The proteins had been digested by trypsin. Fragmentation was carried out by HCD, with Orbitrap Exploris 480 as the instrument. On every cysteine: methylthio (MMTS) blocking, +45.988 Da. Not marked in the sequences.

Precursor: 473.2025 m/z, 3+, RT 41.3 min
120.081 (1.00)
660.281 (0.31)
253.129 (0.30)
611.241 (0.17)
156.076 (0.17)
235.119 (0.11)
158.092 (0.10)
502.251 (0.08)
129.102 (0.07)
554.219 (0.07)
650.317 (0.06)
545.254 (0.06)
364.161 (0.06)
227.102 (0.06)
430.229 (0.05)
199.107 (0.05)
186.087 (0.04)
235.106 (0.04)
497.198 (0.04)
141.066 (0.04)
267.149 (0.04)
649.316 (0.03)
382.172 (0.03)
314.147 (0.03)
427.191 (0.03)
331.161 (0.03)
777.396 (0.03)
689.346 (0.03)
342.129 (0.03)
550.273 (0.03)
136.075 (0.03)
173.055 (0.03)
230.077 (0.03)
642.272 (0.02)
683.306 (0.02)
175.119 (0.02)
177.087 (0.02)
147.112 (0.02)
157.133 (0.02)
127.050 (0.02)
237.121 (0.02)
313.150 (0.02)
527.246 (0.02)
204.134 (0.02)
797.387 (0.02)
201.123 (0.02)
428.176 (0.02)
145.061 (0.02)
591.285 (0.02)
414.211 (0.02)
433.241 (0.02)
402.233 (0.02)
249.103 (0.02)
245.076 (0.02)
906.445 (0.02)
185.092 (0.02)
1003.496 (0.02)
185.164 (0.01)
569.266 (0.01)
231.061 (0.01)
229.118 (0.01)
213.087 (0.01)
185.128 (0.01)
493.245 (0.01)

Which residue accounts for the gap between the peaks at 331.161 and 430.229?
The spacing of 99.068 matches valine (V), whose residue mass is 99.068.

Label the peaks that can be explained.
156.076 (y1), 253.129 (y2), 382.172 (y3), 497.198 (y4), 249.103 (y4²⁺), 554.219 (y5), 611.241 (y6), 331.161 (b3), 430.229 (b4), 545.254 (b5), 660.281 (b6), 235.119 (y2-H2O), 364.161 (y3-H2O), 199.107 (b2-NH3), 313.150 (b3-H2O), 527.246 (b5-H2O), 642.272 (b6-H2O), 402.233 (a4), 145.061 (int(GD-CO)), 173.055 (int(GD)), 227.102 (int(EP)), 230.077 (int(GGD)), 231.061 (int(DD)), 245.076 (int(DE)), 342.129 (int(DEP)), 120.081 (imm. F)

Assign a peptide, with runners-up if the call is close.
* KSDVDDFGGDEPH	90%

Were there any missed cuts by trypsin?
1 (after K1).

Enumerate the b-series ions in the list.
b3, b4, b5 and b6.

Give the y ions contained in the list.
y1, y2, y3, y4, y5 and y6.